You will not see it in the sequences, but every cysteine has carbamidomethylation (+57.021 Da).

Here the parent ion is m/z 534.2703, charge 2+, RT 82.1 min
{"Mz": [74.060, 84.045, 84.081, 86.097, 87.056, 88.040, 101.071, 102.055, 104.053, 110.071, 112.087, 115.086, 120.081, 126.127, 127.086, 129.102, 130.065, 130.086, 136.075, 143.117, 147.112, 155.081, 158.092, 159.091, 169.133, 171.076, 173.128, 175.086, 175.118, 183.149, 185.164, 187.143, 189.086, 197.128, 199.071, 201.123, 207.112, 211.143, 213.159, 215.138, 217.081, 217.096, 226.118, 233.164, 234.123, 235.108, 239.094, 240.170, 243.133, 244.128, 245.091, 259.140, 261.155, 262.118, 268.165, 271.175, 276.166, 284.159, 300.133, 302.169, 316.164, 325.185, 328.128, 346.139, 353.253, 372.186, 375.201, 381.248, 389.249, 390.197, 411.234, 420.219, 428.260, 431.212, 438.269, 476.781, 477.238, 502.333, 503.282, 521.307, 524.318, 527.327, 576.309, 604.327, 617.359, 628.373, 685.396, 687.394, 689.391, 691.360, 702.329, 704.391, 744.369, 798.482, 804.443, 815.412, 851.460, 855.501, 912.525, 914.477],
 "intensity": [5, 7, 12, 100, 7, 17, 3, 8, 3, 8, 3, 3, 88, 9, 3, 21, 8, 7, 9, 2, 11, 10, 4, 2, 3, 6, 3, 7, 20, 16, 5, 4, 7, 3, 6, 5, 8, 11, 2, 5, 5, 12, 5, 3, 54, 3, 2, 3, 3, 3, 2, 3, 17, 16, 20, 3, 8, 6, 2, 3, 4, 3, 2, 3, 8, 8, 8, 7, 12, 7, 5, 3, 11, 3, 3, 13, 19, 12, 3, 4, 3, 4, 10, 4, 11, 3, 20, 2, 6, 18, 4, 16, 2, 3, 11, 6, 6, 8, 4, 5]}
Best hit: ESFSDIITR (99%)
Mods: none
Molecular formula: C46H74N12O17
Theoretical neutral mass: 1066.5295 Da
Precursor mass error: -3.2 ppm
Taxon: Sparus aurata
Precursor neutral mass: 1066.526 Da
Residues whose order the peaks leave open: E1-S2
Matched peaks: y1 (175.118), y2 (276.166), y3 (389.249), y4 (502.333), y5 (617.359), y6 (704.391), y7 (851.460), b2 (217.081), y1-NH3 (158.092), y2-NH3 (259.140), b2-H2O (199.071), b3-H2O (346.139), a1 (102.055), a2 (189.086), imm T (74.060), imm E-H2O (84.045), imm L/I (86.097), imm D (88.040), imm R-NH3 (112.087), imm F (120.081)
Probable co-eluting peptide: NFLSTIENK, charge 2, m/z 533.28; its peaks: y1 (147.112), y2 (261.155), b2 (262.118), b3 (375.201), y3 (390.197), y4 (503.282), y5 (604.327), y6 (691.360), y7 (804.443)

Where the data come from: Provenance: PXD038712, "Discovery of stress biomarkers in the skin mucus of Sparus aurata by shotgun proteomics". Species: Sparus aurata. The sample: material: skin mucus; treatment: hypoxia. Protease used: trypsin. Run on Q Exactive.